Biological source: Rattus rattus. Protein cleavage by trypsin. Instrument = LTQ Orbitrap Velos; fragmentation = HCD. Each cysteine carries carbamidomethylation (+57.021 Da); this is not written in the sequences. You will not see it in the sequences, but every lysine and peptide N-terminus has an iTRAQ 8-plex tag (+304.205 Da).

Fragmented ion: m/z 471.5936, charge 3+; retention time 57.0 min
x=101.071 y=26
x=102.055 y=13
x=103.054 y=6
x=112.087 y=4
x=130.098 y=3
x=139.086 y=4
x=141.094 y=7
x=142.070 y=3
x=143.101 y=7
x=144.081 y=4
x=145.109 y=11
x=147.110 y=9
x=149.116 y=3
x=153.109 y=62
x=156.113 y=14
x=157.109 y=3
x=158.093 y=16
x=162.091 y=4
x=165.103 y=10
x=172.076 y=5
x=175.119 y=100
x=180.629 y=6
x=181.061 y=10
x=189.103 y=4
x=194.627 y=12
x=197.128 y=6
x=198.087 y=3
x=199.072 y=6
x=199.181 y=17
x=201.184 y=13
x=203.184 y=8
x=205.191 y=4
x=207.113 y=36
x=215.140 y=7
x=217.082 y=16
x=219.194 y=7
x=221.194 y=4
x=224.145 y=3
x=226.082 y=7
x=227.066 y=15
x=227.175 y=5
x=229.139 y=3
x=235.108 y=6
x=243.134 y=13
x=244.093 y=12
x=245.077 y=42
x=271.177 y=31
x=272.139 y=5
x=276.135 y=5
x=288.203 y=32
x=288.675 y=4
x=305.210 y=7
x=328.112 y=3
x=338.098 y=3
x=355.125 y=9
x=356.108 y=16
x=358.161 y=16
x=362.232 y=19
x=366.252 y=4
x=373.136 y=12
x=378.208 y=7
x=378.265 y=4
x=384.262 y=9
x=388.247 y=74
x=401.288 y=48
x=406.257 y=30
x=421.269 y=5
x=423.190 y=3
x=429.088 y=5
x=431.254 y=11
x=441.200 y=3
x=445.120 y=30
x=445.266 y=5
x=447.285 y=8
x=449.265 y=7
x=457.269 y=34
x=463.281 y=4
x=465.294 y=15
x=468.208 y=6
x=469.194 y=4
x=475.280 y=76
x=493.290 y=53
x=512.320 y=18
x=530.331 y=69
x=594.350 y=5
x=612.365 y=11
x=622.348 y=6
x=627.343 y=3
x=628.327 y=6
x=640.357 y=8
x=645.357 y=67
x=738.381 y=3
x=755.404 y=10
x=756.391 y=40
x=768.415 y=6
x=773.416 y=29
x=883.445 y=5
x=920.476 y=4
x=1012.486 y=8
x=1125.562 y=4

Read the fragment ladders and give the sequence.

The precursor sits at m/z 471.5936 with charge 3+, so the neutral mass is 1411.759 Da.

y ladder, starting at 19.018 for water plus a proton, read from the C-terminus:
y1 175.119: +156.101 = R
y2 288.203: +113.084 = L/I
y3 401.288: +113.085 = L/I
y4 530.331: +129.043 = E
y5 645.357: +115.026 = D
y6 773.416: +128.059 = Q
y7 920.476: +147.060 = F
MH+ minus the last y ion: 492.29 = a gap, perhaps S + T, after taking off the terminal +304.21

The b series is read from the N-terminus and starts from a proton (1.007):
b1 406.257: +405.250 = T with the terminal +304.21
b2 493.290: +87.033 = S
b3 640.357: +147.067 = F
b4 768.415: +128.058 = Q
b5 883.445: +115.030 = D
b6 1012.486: +129.041 = E
b7 1125.562: +113.076 = L/I
Step from the last b ion to MH+ less water: 269.19 = a gap, perhaps L/I + R

Peptide matched to the spectrum: TSFQDELIR, computed mass 1411.761 Da. The ladders do not distinguish L from I.

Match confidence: 99%
Peak assignments: y1 at 175.119 | y2 at 288.203 | y3 at 401.288 | y4 at 530.331 | y5 at 645.357 | y6 at 773.416 | y7 at 920.476 | b1 at 406.257 | b2 at 493.290 | b3 at 640.357 | b4 at 768.415 | b5 at 883.445 | b6 at 1012.486 | b7 at 1125.562 | y1-H2O at 157.109 | y1-NH3 at 158.093 | y2-NH3 at 271.177 | y3-NH3 at 384.262 | y4-H2O at 512.320 | y5-H2O at 627.343 | y5-NH3 at 628.327 | y6-H2O at 755.404 | y6-NH3 at 756.391 | y6-H2O^2 at 378.208 | b2-H2O at 475.280 | b3-H2O at 622.348 | a1 at 378.265 | a2 at 465.294 | a3 at 612.365 | internal LI-CO at 199.181 | internal SF-CO at 207.113 | internal EL-CO at 215.140 | internal DE-CO at 217.082 | internal DE-H2O at 227.066 | internal LI at 227.175 | internal SF at 235.108 | internal EL at 243.134 | internal QD at 244.093 | internal DE at 245.077 | internal FQ at 276.135 | internal QDE-H2O at 355.125 | internal DEL at 358.161 | internal QDE at 373.136 | imm(Q) at 101.071 | imm(E) at 102.055 | imm(R-NH3) at 112.087 | whole tag at 305.210